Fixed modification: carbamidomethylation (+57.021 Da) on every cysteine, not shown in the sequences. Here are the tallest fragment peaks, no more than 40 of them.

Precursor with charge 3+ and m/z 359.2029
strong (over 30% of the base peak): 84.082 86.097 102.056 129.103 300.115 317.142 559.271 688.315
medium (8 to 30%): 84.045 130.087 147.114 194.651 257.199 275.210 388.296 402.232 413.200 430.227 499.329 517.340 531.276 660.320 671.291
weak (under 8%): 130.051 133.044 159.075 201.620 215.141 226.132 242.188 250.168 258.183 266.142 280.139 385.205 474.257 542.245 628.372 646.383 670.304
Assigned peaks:
- 147.114: y1 +K
- 275.210: y2 +K
- 388.296: y3 +I
- 194.651: y3²⁺
- 517.340: y4 +E
- 646.383: y5 +E
- 317.142: b2 +CR
- 159.075: b2²⁺
- 430.227: b3 +L
- 559.271: b4 +E
- 280.139: b4²⁺
- 688.315: b5 +E
- 129.103: y1-H2O
- 130.087: y1-NH3
- 257.199: y2-H2O
- 258.183: y2-NH3
- 499.329: y4-H2O
- 250.168: y4-H2O²⁺
- 628.372: y5-H2O
- 300.115: b2-NH3
- 413.200: b3-NH3
- 542.245: b4-NH3
- 670.304: b5-H2O
- 671.291: b5-NH3
- 133.044: a1
- 402.232: a3
- 531.276: a4
- 660.320: a5
- 242.188: internal IK
- 84.045: immonium E-H2O
- 84.082: immonium K-NH3
- 86.097: immonium L/I
- 102.056: immonium E
Best hit: CRLEEIKK
Confidence: 99%
Other candidates: none
PTMs: only the fixed ones | Calculated mass: 1074.5856 Da | Measured neutral mass: 1074.587 Da

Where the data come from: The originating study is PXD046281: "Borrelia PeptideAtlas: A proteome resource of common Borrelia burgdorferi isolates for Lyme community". Sample from Borreliella burgdorferi.